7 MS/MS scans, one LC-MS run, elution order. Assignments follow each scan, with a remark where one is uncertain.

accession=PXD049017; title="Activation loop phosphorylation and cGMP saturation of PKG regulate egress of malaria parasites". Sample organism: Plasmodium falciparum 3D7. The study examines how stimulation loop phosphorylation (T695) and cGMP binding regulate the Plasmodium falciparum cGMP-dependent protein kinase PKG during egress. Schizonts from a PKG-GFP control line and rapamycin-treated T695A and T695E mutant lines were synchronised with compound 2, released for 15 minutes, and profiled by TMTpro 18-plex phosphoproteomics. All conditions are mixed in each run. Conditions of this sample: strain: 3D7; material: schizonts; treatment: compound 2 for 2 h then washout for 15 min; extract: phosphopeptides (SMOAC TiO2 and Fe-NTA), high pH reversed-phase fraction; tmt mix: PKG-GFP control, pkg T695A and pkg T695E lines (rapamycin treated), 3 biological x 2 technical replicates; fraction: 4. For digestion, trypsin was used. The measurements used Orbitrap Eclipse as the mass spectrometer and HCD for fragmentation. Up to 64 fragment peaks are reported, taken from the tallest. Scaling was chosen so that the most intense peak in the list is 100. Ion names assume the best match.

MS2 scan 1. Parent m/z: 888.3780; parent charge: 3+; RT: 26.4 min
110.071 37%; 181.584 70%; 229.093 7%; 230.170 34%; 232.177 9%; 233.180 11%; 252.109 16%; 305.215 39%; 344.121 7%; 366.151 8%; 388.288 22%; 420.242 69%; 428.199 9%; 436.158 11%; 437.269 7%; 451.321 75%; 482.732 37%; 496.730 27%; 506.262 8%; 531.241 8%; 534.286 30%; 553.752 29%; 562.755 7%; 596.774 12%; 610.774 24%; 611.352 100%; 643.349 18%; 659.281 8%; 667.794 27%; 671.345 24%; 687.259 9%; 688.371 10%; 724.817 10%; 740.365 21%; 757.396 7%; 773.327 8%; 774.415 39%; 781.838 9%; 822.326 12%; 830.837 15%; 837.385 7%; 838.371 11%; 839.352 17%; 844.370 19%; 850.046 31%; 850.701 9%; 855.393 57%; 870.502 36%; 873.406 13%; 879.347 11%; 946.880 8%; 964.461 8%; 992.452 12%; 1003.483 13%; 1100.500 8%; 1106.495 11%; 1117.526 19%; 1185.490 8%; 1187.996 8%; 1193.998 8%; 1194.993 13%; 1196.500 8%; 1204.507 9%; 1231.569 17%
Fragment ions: 451.321 [y1], 611.352 [y2], 774.415 [y3], 1003.483 [y5], 1117.526 [y6], 1231.569 [y7], 420.242 [b1], 534.286 [b2], 671.345 [b3], 757.396 [y3-NH3], 1100.500 [y6-NH3], 740.365 [b4-H3PO4], 855.393 [b5-H3PO4], 428.199 [b5-H3PO4++], 992.452 [b6-H3PO4], 496.730 [b6-H3PO4++], 1106.495 [b7-H3PO4], 553.752 [b7-H3PO4++], 610.774 [b8-H3PO4++], 667.794 [b9-H3PO4++], 724.817 [b10-H3PO4++], 781.838 [b11-H3PO4++], 839.352 [b12-H3PO4++], 643.349 [a3], 229.093 [internal NN], 252.109 [internal NH], 344.121 [internal NND], 366.151 [internal HNN], 110.071 [H immonium], 305.215 [whole tag]
ID: [+304.2071]-DNHS[+79.9663]DHNNNNNDNYC[+57.0215]K[+304.2071] [99%]
Source protein: Uncharacterized protein (PF3D7_1421100, Q8ILN9)

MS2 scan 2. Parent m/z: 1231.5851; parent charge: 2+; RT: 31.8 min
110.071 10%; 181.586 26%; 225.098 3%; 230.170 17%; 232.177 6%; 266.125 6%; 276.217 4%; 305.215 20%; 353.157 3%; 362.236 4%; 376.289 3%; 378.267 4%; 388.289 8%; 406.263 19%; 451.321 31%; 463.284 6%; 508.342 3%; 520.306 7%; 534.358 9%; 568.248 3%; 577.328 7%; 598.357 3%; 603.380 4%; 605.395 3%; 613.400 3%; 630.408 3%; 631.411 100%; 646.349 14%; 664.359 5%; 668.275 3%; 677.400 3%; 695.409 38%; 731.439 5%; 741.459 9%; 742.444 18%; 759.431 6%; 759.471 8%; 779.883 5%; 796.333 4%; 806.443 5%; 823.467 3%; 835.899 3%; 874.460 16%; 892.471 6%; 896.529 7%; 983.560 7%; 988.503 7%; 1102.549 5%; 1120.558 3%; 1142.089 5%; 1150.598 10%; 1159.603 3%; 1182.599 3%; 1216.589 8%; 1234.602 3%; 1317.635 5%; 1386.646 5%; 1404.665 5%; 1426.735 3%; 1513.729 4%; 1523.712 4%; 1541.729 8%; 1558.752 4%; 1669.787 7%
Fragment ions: 451.321 [y1], 598.357 [y2], 695.409 [y3], 823.467 [y4], 406.263 [b1], 463.284 [b2], 520.306 [b3], 577.328 [b4], 664.359 [b5], 892.471 [b7], 1120.558 [b9], 1234.602 [b10], 534.358 [y2-CH4SO], 631.411 [y3-CH4SO], 677.400 [y3-H2O], 759.471 [y4-CH4SO], 806.443 [y4-NH3], 896.529 [y5-CH4SO], 983.560 [y6-CH4SO], 646.349 [b5-H2O], 759.431 [b6-H2O], 874.460 [b7-H2O], 988.503 [b8-H2O], 1102.549 [b9-H2O], 1216.589 [b10-H2O], 1317.635 [b11-H3PO4], 1404.665 [b12-H3PO4], 1541.729 [b13-H3PO4], 1669.787 [b14-H3PO4], 378.267 [a1], 1182.599 [parent-H3PO4++], 225.098 [internal SH], 266.125 [internal HQ], 353.157 [internal SHQ], 110.071 [H immonium], 305.215 [whole tag]
ID: [+304.2071]-TGGGSLDNNNT[+79.9663]SHQPM[+15.9949]K[+304.2071] [70%]; [+304.2071]-TGGGSLDNNNTS[+79.9663]HQPM[+15.9949]K[+304.2071] [25%]
These differ only in where the modification sits.
Source protein: Chromodomain-helicase-DNA-binding protein 1 homolog, putative (PF3D7_1023900, Q8IJG6)

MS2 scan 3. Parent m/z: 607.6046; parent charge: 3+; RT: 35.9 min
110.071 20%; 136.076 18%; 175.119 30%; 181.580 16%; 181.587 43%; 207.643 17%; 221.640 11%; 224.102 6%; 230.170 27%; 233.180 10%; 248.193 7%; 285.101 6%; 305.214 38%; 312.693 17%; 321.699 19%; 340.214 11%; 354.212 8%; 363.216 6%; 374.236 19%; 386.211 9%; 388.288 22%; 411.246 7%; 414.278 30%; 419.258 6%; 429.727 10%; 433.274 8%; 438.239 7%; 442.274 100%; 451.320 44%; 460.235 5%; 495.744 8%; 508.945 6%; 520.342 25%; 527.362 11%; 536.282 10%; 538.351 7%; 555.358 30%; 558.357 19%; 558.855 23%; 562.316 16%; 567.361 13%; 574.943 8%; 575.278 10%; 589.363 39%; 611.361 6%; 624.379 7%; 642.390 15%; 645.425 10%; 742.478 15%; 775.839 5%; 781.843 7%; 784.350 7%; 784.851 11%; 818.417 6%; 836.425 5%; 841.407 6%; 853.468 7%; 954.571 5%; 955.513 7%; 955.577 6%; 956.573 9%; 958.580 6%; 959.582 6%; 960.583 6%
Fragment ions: 451.320 [y1], 538.351 [y2], 442.274 [b1], 221.640 [b1++], 555.358 [b2], 642.390 [b3], 321.699 [b3++], 520.342 [y2-H2O], 624.379 [b3-H2O], 312.693 [b3-H2O++], 386.211 [b4-H2O++], 429.727 [b5-H3PO4++], 414.278 [a1], 527.362 [a2], 574.943 [parent-H3PO4+++], 110.071 [H immonium], 305.214 [whole tag], 575.278 [parent-H3PO4+++ isotope]
ID: [+304.2071]-HISM[+15.9949]S[+79.9663]C[+57.0215]S[+79.9663]SK[+304.2071] [35%]; [+304.2071]-HISM[+15.9949]S[+79.9663]C[+57.0215]SS[+79.9663]K[+304.2071] [25%]; [+304.2071]-HIS[+79.9663]M[+15.9949]SC[+57.0215]S[+79.9663]SK[+304.2071] [20%]; [+304.2071]-HIS[+79.9663]M[+15.9949]SC[+57.0215]SS[+79.9663]K[+304.2071] [15%]
These differ only in where the modification sits.
Source protein: Uncharacterized protein (PF3D7_1026600, Q8IJD6)

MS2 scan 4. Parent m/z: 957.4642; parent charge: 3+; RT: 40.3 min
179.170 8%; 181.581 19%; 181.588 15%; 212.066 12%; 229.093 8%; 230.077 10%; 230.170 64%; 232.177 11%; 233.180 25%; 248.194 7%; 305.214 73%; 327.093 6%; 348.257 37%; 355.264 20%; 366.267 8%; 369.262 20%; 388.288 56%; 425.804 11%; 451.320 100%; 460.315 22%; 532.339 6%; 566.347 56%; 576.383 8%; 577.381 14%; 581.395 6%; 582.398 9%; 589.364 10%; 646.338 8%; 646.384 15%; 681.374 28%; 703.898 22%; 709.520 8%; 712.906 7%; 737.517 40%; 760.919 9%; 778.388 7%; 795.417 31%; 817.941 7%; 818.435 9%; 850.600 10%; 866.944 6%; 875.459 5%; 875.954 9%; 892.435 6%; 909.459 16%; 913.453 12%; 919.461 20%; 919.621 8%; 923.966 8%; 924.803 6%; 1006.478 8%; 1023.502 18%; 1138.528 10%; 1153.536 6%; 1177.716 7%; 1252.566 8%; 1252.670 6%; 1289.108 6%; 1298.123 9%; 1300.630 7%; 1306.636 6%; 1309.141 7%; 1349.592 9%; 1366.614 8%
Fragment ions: 451.320 [y1], 566.347 [y2], 681.374 [y3], 795.417 [y4], 909.459 [y5], 1023.502 [y6], 1138.528 [y7], 1252.566 [y8], 1366.614 [y9], 737.517 [b1], 369.262 [b1++], 850.600 [b2], 425.804 [b2++], 778.388 [y4-NH3], 892.435 [y5-NH3], 1006.478 [y6-NH3], 1349.592 [y9-NH3], 919.621 [b3-H3PO4], 460.315 [b3-H3PO4++], 532.339 [b5-H3PO4++], 1177.716 [b6-H3PO4], 589.364 [b6-H3PO4++], 646.384 [b7-H3PO4++], 703.898 [b8-H3PO4++], 760.919 [b9-H3PO4++], 817.941 [b10-H3PO4++], 875.459 [b11-H3PO4++], 709.520 [a1], 924.803 [parent-H3PO4+++], 229.093 [internal NN], 230.077 [internal ND], 305.214 [whole tag], 875.954 [b11-H3PO4++ isotope]
ID: [+304.2071]-K[+304.2071]IS[+79.9663]GSNNDNNDNNNDDK[+304.2071] [95%]
Source protein: Sodium/hydrogen exchanger (PF3D7_1303500, Q8IET0)

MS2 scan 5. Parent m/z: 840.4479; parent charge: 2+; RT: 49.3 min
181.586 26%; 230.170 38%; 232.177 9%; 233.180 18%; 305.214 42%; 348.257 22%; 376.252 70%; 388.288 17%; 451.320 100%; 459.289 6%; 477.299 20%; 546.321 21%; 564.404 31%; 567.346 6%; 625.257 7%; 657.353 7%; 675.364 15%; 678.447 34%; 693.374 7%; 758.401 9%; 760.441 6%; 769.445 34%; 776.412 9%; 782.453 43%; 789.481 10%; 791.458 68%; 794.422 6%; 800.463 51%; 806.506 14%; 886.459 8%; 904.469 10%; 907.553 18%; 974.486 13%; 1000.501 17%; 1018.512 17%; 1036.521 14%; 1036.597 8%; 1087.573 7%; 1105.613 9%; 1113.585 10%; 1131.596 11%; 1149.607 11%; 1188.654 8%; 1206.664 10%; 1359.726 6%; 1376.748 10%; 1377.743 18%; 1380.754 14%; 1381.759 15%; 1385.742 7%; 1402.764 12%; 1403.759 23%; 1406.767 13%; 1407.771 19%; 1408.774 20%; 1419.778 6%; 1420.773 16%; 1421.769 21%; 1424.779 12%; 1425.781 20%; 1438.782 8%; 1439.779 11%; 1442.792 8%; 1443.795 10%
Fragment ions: 451.320 [y1], 564.404 [y2], 678.447 [y3], 806.506 [y4], 907.553 [y5], 1036.597 [y6], 376.252 [b1], 477.299 [b2], 789.481 [y4-NH3], 1105.613 [y7-H3PO4], 1206.664 [y8-H3PO4], 459.289 [b2-H2O], 546.321 [b3-H3PO4], 675.364 [b4-H3PO4], 776.412 [b5-H3PO4], 904.469 [b6-H3PO4], 1018.512 [b7-H3PO4], 1131.596 [b8-H3PO4], 348.257 [a1], 791.458 [parent-H3PO4++], 305.214 [whole tag]
ID: [+304.2071]-ATS[+79.9663]ETQNIK[+304.2071] [98%]
Source protein: Uncharacterized protein (PF3D7_1140400, Q8IHW1)

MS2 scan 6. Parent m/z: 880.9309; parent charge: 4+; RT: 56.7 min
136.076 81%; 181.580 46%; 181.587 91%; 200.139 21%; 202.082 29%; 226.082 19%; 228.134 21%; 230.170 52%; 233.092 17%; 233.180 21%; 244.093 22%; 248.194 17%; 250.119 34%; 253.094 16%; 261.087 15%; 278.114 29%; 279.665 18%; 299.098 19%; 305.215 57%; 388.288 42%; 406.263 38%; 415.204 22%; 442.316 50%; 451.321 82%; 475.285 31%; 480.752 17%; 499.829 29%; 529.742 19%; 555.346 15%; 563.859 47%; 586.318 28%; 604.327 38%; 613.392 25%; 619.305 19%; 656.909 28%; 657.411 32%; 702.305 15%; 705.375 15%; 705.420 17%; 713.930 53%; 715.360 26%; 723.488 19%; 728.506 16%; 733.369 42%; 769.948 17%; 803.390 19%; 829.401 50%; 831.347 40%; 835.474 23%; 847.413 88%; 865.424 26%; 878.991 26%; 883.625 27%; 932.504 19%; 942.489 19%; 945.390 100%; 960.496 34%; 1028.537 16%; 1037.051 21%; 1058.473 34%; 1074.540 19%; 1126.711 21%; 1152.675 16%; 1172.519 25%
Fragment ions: 451.321 [y1], 883.625 [y2], 442.316 [y2++], 499.829 [y3++], 1126.711 [y4], 563.859 [y4++], 613.392 [y5++], 656.909 [y6++], 713.930 [y7++], 835.474 [y9++], 878.991 [y10++], 406.263 [b1], 702.305 [b3], 831.347 [b4], 945.390 [b5], 1058.473 [b6], 1172.519 [b7], 555.346 [y4-NH3++], 705.420 [y7-NH3++], 475.285 [b2-H3PO4], 604.327 [b3-H3PO4], 733.369 [b4-H3PO4], 847.413 [b5-H3PO4], 960.496 [b6-H3PO4], 1074.540 [b7-H3PO4], 200.139 [internal NI-CO], 202.082 [internal NS], 226.082 [internal EN-H2O], 228.134 [internal NI], 244.093 [internal EN], 250.119 [internal NY-CO], 278.114 [internal NY], 136.076 [Y immonium], 305.215 [whole tag], 657.411 [y6++ isotope]
ID: [+304.2071]-TS[+79.9663]EENINYNSNNSNENSVQDK[+304.2071]K[+304.2071] [95%]
Source protein: RNA-binding protein musashi, putative (PF3D7_0916700, Q8I2Y5)

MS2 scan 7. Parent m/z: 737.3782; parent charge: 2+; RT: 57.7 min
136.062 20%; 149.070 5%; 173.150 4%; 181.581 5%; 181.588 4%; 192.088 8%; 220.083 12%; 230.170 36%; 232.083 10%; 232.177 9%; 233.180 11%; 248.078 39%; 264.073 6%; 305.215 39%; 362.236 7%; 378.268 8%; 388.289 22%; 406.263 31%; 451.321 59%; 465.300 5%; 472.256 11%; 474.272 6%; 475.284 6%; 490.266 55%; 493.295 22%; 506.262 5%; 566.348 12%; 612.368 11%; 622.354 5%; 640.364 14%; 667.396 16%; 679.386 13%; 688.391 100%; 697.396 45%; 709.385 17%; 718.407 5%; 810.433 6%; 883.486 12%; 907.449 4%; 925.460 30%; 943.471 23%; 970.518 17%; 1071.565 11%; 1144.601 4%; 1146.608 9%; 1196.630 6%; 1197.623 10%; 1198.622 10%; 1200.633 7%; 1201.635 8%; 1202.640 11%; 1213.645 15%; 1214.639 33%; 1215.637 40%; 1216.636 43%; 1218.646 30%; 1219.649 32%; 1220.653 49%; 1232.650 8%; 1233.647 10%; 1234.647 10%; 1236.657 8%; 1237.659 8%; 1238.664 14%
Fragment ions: 451.321 [y1], 566.348 [y2], 667.396 [y3], 406.263 [b1], 493.295 [b2], 640.364 [b3], 883.486 [y5-H3PO4], 970.518 [y6-H3PO4], 475.284 [b2-H2O], 622.354 [b3-H2O], 709.385 [b4-H3PO4], 810.433 [b5-H3PO4], 925.460 [b6-H3PO4], 378.268 [a1], 465.300 [a2], 612.368 [a3], 688.391 [parent-H3PO4++], 305.215 [whole tag]
ID: [+304.2071]-TSFS[+79.9663]TDK[+304.2071] [99%]
Source protein: HotDog ACOT-type domain-containing protein (PF3D7_0217900, O96259)